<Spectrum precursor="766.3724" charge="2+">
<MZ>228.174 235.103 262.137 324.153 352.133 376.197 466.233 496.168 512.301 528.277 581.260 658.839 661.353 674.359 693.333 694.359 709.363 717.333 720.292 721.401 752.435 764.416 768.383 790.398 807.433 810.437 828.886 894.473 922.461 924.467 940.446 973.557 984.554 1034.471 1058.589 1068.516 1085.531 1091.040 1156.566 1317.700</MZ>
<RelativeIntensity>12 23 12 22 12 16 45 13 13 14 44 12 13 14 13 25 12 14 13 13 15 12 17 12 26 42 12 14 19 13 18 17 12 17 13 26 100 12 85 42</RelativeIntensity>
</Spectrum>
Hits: {"DFLAYDILDQYR": "confident, 99%"}
Modified residues: none
Molecular formula: C71H102N16O22
Cleavages seen: 7 of 11
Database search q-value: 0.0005
Cleavage: one end was not made by the enzyme
Peak annotations: y3 (466.233) | y4 (581.260) | y5 (694.359) | y6 (807.433) | y7 (922.461) | y8 (1085.531) | y9 (1156.566) | y6-NH3 (790.398) | y8-NH3 (1068.516) | a2 (235.103)

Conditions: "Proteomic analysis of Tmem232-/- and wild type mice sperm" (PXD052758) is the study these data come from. Sample organism: Mus musculus. The study asks how loss of the transmembrane protein TMEM232 causes immotile, malformed sperm and male infertility in mice. Sperm from caudal epididymides of three Tmem232 knockout and three wild-type adult mice were compared by TMT-labelled quantitative proteomics. Sample details: material: sperm from caudal epididymis; time: 8 weeks old; multiplexed genotypes: Tmem232 knockout and wild type. Proteins were cut into peptides with trypsin. Data acquired on timsTOF Pro. Where isotope peaks gave a fragment's charge, it was converted to its singly charged m/z.